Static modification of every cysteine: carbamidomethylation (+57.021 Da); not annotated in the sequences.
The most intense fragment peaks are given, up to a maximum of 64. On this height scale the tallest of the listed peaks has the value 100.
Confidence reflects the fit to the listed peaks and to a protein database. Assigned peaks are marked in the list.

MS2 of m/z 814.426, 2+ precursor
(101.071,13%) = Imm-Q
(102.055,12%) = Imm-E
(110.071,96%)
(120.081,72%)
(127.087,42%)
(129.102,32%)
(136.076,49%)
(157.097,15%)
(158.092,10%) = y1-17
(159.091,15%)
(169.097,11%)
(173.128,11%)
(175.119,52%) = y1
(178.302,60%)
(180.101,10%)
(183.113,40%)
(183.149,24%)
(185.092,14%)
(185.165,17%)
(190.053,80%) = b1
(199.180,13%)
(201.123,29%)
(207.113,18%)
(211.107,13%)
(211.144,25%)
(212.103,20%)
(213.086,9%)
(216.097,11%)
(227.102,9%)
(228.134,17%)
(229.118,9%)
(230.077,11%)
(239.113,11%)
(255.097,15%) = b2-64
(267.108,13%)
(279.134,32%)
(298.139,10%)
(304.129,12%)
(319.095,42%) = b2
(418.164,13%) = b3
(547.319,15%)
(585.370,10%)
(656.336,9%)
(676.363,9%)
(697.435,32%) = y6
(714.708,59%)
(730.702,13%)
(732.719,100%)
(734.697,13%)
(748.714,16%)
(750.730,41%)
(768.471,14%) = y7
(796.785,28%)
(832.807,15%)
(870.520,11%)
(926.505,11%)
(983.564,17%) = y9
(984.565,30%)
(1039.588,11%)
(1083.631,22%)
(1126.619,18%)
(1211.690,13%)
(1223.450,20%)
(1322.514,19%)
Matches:
#1 (+42.01)-M(+15.99)EVQVNTAPLVNVR (99%)
Mods: acetylation on the N-terminus and oxidation on M1
Elemental formula: C69H118N20O23S
Share of listed intensity explained: 19%
Species: Scylla paramamosain
Order not fixed by the main ion series: Q4-V5, N6-T7, P9-V13

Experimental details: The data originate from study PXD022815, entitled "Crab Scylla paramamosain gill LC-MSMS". Organism of origin: Scylla paramamosain. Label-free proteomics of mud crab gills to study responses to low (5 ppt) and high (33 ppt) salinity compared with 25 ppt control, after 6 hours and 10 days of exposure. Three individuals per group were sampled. Digestion was done with trypsin. Data were collected with HCD fragmentation on Orbitrap Fusion Lumos.